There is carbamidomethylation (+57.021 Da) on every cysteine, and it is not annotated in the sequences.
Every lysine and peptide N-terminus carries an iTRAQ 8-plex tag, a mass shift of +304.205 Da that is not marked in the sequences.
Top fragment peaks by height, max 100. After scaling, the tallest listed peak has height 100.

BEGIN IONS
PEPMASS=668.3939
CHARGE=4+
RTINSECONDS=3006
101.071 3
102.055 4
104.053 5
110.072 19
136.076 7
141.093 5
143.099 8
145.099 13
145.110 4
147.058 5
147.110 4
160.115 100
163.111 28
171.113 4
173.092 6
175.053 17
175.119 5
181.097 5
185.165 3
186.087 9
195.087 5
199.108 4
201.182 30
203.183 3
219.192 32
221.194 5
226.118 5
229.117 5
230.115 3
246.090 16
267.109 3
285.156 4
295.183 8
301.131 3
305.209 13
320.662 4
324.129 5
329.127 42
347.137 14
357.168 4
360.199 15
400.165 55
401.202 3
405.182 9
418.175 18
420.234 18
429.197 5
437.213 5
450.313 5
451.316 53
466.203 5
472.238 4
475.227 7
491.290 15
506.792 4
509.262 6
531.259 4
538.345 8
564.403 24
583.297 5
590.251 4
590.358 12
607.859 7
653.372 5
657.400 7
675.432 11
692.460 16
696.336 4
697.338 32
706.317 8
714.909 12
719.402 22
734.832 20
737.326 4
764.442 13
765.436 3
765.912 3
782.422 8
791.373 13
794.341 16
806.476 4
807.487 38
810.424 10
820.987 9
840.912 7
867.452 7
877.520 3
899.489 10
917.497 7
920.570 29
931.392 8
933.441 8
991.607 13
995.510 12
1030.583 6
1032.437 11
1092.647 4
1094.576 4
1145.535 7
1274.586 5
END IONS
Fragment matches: 451.316 (y1 +K); 538.345 (y2 +S); 653.372 (y3 +D); 782.422 (y4 +E); 607.859 (y5++ +K); 657.400 (y6++ +V); 714.909 (y7++ +D); 764.442 (y8++ +V); 820.987 (y9++ +L); 877.520 (y10++ +I); 491.290 (b1 +W); 590.358 (b2 +V); 719.402 (b3 +E); 917.497 (b5 +PT); 1030.583 (b6 +I); 899.489 (b5-H2O); 102.055 (Imm-E); 305.209 (whole tag)
Peptide matches:
* WVEPTILVDVKEDSK | 99%
Molecular formula: C101[13C]21H200N27[15N]3O35; Matched intensity: 19%; Bonds covered: 13 of 14; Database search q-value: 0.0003; Taxon: Penaeus vannamei; Order not fixed by the main ion series: P4-T5

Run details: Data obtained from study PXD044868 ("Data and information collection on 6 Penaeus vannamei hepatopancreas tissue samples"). The specimen is from Penaeus vannamei. Conditions of this sample: material: hepatopancreas; treatment: white spot syndrome virus infection; time: 12 h post infection. Protease for the digest: trypsin. Note that the instrument was Q Exactive HF.